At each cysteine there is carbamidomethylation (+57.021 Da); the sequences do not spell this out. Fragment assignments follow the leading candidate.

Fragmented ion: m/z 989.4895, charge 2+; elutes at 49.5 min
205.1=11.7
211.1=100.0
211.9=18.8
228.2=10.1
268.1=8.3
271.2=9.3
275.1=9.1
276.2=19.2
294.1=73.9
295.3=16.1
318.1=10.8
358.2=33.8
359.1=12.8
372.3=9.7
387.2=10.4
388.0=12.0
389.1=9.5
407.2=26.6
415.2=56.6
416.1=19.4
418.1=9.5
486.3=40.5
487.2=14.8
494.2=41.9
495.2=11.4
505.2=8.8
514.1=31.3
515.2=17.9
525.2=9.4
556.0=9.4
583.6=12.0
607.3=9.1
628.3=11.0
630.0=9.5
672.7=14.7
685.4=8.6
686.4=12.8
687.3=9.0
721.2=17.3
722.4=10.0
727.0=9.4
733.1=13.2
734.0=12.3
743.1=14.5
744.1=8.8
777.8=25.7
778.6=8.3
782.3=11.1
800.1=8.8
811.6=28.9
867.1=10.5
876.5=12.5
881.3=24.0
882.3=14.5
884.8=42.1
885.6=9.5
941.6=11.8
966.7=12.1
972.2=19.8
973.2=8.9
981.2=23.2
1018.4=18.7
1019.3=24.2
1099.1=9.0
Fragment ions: 211.1 [b2]; 294.1 [y2]; 358.2 [b3]; 387.2 [a4]; 407.2 [y3]; 415.2 [b4]; 416.1 [b4 13C]; 486.3 [a5]; 494.2 [y4]; 495.2 [y4 13C]; 514.1 [b5]; 607.3 [y5]; 628.3 [b6]; 685.4 [b7]; 782.3 [y14++]; 881.3 [y7]; 882.3 [y7 13C]; 884.8 [y16++]; 1018.4 [y8]
Top hit: PLFGVNGSGMHCNLSLFK
Probability: 99%
Competing matches: none close
Molecular formula: C88H136N24O24S2; Theoretical neutral mass: 1976.9601 Da; Backbone bonds with an ion: 12 of 17; Source protein: Glutamine synthetase (glnA, P12425); Residues: 235-252; Precursor neutral mass: 1976.964 Da

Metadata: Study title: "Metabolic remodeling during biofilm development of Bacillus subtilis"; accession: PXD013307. The sample derives from Bacillus subtilis subsp. subtilis NCIB 3610 = ATCC 6051 = DSM 10. Conditions of this sample: strain: NCIB 3610; material: pellicle biofilm cells; time: 32 h. Proteolysis was carried out with trypsin. Peptide fragmentation: HCD. Expect fragment mass errors of up to 0.5 m/z.